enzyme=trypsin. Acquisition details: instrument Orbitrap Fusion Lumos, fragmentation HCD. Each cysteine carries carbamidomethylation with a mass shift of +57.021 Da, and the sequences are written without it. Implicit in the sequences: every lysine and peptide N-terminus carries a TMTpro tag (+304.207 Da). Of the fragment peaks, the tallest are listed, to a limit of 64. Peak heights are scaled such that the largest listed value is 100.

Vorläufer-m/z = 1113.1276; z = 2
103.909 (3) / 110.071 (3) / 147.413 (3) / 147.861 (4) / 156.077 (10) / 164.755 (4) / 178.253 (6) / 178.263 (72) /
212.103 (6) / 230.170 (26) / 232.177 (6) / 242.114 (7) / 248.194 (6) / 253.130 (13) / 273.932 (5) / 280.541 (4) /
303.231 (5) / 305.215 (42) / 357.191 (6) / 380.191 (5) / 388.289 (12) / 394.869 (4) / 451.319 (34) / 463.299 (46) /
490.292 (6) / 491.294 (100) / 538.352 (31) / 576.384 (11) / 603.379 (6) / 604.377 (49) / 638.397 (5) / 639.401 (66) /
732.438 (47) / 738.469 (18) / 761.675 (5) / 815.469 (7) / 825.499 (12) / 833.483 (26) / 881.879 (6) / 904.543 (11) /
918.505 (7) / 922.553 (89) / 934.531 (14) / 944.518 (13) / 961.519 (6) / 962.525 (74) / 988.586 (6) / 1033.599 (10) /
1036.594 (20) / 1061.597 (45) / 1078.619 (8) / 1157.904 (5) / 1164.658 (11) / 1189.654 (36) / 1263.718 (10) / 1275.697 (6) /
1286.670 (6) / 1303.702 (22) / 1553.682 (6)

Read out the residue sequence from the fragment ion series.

The precursor at m/z 1113.1276 with charge 2+ has a neutral mass of 2224.241 Da.

y ladder, read from the C-terminal end, beginning with water plus a proton (19.018):
y1 451.319: +432.301 = K(+304.21)
y2 538.352: +87.033 = S
y3 639.401: +101.049 = T
y4 738.469: +99.068 = V
y5 825.499: +87.030 = S
y6 922.553: +97.054 = P
y7 1036.594: +114.041 = N
y8 1164.658: +128.064 = Q
y9 1263.718: +99.060 = V
Interval from the last y ion to the full peptide (MH+): 961.53 = an open gap

b series, reading in from the N-terminus, initial value a proton (1.007):
b1 491.294: +490.287 = W with the terminal +304.21
b2 604.377: +113.083 = L/I
b3 732.438: +128.061 = Q
b4 833.483: +101.045 = T
b5 962.525: +129.042 = E
b6 1061.597: +99.072 = V
b7 1189.654: +128.057 = Q
b8 1303.702: +114.048 = N

The spectrum is assigned to WLQTEVQNPSVTSK, calculated mass 2224.235 Da. Note that the steps do not separate L from I.

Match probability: 0.99
What each peak is:
ion	m/z
b1	491.294
y6	922.553
b5	962.525
y3	639.401
b2	604.377
b3	732.438
a1	463.299
b6	1061.597
whole tag	305.215
b7	1189.654
y1	451.319
y2	538.352
b4	833.483
b8	1303.702
y7	1036.594
y4	738.469
a5	934.531
b5-H2O	944.518
y5	825.499
y8	1164.658
y6-H2O	904.543
a2	576.384
a6	1033.599
y9	1263.718
b4-H2O	815.469
b8-NH3	1286.670
internal NP	212.103
a8	1275.697